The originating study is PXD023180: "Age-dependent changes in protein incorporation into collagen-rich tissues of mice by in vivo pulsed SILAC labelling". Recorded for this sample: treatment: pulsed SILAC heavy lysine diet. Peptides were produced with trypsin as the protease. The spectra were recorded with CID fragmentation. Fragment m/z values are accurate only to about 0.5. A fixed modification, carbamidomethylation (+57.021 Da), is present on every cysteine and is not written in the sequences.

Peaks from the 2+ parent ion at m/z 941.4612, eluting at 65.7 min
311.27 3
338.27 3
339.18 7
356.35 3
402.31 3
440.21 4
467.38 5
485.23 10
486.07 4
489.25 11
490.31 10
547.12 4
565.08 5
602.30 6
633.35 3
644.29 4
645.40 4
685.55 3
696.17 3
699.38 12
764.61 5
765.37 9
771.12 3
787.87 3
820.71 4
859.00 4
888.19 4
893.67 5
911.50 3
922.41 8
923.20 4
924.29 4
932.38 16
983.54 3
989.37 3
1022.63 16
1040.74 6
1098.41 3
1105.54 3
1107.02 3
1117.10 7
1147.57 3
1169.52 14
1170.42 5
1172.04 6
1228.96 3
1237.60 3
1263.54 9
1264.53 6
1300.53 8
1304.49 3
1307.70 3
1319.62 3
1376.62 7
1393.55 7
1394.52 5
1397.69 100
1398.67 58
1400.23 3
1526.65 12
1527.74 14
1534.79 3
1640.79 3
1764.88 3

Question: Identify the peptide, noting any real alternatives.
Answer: QNLEPMFEQYISNLR
ID confidence: 99%

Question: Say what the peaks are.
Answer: 1397.69 is y11; 1398.67 is y11 M+1; 932.38 is p-H2O²⁺; 1022.63 is y8; 1169.52 is y9; 699.38 is y11²⁺; 1526.65 is y12; 489.25 is y4; 485.23 is b4; 765.37 is y6; 1263.54 is b10-NH3; 1300.53 is y10; 1393.55 is b11; 1376.62 is b11-NH3; 339.18 is b3-NH3; 1264.53 is b10-NH3 M+1; 602.30 is y5; 565.08 is b5-NH3; 1394.52 is b11 M+1; 1170.42 is y9 M+1; 486.07 is b4 M+1; 696.17 is b6-NH3; 338.27 is b3-H2O; 989.37 is b8; 402.31 is y3